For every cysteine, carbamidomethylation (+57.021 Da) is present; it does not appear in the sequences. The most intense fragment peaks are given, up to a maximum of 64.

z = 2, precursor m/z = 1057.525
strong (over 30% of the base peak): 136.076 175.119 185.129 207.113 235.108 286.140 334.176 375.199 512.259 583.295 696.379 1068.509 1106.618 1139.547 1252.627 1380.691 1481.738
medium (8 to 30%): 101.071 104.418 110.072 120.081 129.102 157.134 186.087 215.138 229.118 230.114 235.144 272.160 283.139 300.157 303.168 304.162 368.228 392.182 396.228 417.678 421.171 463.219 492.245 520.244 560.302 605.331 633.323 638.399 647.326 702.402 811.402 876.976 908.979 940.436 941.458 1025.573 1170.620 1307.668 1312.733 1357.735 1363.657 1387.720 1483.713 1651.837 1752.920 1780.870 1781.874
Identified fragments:
175.119	y_1 +R
304.162	y_2 +E
375.199	y_3 +A
512.259	y_4 +H
583.295	y_5 +A
696.379	y_6 +I
811.402	y_7 +D
1068.509	y_9 +QE
1139.547	y_10 +A
1252.627	y_11 +L
1380.691	y_12 +Q
1481.738	y_13 +T
1651.837	y_15 +GI
1780.870	y_16 +E
235.108	b_2 +AY
334.176	b_3 +V
463.219	b_4 +E
520.244	b_5 +G
633.323	b_6 +I
1363.657	y_12-NH3
207.113	a_2
492.245	a_5
605.331	a_6
157.134	internal-LA-CO
185.129	internal-LA
215.138	internal-IT
229.118	internal-VE
230.114	internal-TQ
272.160	internal-GIT
286.140	internal-VEG
300.157	internal-EGI
392.182	internal-YVE
101.071	imm(Q)
110.072	imm(H)
136.076	imm(Y)
1781.874	y_16+i
Call: AYVEGITQLAQEDIAHAER
Posterior probability: 99%
Modifications: none
Molecular formula: C91H144N26O32
Intensity explained: 73%
Bonds covered: 16 of 18
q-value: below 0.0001
Protein match: Homoserine dehydrogenase (L490_1718, A0ABR4RE89)
Location: 223-241
Organism: Bordetella bronchiseptica
Observed mass: 2113.035 Da
Stretches of unproven order: A1-Y2, Q11-E12

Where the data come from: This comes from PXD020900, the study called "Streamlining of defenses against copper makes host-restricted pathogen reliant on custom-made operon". Sample from Bordetella bronchiseptica. Sample conditions: material: cells; medium: Stainer-Scholte medium. Digest: trypsin. The mass spectrometer used for acquisition was Q Exactive.